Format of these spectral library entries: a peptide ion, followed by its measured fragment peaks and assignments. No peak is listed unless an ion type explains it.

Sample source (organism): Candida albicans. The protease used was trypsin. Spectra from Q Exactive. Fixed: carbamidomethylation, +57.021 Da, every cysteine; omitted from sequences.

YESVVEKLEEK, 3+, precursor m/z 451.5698
mz 102.055 abund 137 imm. E,
mz 129.102 abund 400 y1-H2O,
mz 130.086 abund 101 y1-NH3,
mz 136.076 abund 999 imm. Y,
mz 147.113 abund 212 y1,
mz 258.144 abund 66 y2-H2O,
mz 265.118 abund 199 a2,
mz 293.113 abund 87 b2,
mz 518.283 abund 79 y4,
mz 646.377 abund 78 y5,
mz 775.418 abund 167 y6,
mz 874.489 abund 279 y7
Match probability: 99%